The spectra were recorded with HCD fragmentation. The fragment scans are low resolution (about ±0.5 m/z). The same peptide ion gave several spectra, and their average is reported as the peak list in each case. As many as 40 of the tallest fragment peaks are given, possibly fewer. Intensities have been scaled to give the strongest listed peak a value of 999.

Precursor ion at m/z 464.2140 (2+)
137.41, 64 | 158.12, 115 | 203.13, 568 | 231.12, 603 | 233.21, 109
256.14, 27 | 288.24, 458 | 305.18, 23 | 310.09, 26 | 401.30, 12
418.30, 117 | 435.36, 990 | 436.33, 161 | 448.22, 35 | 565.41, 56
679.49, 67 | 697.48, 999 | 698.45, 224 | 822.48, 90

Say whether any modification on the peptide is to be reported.
No, there is none to report.

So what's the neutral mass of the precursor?
926.413 Da, which is the difference m/z − 1.00728 multiplied by 2.

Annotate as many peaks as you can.
  288.24 y2 +LR
  435.36 y3 +F
  697.48 y5 +DF
  231.12 b2 +DD
  158.12 y1-NH3
  418.30 y3-NH3
  565.41 y4-NH3
  679.49 y5-H2O
  203.13 a2
  436.33 y3 isotope
  698.45 y5 isotope

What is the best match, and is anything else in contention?
DDDFFLR [fairly confident, 90%]

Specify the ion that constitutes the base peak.
Peak at m/z 697.48, assigned y5: the last 5 residues (DFFLR), charge 1+.